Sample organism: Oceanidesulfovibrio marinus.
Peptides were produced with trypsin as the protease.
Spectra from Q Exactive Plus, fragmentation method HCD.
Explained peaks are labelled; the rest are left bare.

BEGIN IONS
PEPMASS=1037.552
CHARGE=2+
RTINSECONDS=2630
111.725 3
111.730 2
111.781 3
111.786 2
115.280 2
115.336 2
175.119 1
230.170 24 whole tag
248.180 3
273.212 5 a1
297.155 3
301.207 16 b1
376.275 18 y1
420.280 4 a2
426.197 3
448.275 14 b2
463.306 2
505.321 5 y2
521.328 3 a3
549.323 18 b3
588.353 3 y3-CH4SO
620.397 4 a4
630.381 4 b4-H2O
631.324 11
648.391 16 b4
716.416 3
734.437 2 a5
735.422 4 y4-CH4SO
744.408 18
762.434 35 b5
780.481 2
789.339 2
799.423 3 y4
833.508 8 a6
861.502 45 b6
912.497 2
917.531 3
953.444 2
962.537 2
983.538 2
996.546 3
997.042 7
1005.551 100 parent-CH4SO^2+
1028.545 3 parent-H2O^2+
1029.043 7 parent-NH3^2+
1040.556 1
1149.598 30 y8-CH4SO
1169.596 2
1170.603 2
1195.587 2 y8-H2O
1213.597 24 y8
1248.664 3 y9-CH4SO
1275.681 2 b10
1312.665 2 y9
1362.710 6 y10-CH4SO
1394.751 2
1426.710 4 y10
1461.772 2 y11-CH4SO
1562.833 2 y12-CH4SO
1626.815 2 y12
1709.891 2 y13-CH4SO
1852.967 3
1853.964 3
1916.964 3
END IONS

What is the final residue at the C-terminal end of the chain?
K = lysine.

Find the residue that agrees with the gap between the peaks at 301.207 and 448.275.
A difference of 147.068 is observed; it matches phenylalanine (F), residue mass 147.068.

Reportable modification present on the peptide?
Yes, it is modified: a TMT 6/10/11-plex tag on the N-terminus, oxidation on M12 and a TMT 6/10/11-plex tag on K14.

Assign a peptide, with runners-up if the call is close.
(tmt)-AFTVNVPSTEFM(ox)EK(tmt) [near certain, 99%]

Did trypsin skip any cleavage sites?
No, none.